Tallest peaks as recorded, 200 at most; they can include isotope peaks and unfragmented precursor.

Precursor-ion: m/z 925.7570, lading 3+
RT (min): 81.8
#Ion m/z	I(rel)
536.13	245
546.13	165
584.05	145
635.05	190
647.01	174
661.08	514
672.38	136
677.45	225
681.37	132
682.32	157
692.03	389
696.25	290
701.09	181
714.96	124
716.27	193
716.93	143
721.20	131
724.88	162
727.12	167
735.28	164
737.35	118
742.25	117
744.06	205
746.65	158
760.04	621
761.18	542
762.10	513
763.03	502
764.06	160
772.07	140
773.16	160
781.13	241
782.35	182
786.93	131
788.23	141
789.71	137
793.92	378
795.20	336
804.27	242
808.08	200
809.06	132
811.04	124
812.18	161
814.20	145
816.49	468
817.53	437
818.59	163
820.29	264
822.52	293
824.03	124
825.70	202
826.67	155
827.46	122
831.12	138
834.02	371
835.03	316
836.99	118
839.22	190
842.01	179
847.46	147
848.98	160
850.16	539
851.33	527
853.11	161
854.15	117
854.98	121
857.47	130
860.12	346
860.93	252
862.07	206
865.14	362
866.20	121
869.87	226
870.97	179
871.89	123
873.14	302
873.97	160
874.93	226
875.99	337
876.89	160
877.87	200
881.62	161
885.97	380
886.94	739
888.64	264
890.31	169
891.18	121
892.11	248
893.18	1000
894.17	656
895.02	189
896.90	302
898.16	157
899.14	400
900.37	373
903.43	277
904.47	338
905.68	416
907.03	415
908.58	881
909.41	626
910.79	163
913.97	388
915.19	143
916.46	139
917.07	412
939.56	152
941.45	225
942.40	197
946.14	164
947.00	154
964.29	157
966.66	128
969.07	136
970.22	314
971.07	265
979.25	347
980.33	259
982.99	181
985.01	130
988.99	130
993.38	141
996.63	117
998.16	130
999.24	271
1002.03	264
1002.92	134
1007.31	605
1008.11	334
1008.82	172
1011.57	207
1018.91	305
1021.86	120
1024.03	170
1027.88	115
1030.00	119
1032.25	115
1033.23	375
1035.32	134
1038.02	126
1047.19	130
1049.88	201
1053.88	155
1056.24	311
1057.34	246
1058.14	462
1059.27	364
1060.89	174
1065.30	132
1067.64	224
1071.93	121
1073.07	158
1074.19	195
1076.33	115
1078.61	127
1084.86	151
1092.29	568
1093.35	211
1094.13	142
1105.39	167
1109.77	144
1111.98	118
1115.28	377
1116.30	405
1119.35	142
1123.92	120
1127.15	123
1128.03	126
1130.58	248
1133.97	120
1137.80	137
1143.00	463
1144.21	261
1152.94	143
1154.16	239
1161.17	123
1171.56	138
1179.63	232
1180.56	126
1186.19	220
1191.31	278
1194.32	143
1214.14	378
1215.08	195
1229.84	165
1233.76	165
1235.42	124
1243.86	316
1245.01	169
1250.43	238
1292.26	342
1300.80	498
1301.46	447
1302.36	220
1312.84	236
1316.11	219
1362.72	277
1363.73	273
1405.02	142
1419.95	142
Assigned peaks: y4 = 546.13 | y5 +D = 661.08 | y7 +MT = 893.18 | y8 +Y = 1056.24 | b12^2+ = 681.37 | b13^2+ +S = 724.88 | b16^2+ +LAS = 860.12 | b18^2+ +YM = 1007.31 | b19^2+ +T = 1058.14 | b20^2+ +D = 1115.28 | b23^2+ +EEI = 1300.80 | y7 M+1 = 894.17 | y8 M+1 = 1057.34
Hits:
- YITDEM(ox)LHAAAESLASYMTDEEIR (90%)
Mods: oxidation on M6; Precursor error: +2.8 ppm; Bond coverage: 8 of 23; Measured neutral mass: 2774.249 Da; Order taken from the database: Y1-E12, L14-S16, E21-I23

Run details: Proteins were proteolysed with trypsin. Fragmented using CID. Low-resolution MS/MS; allow 0.5 m/z on fragment masses.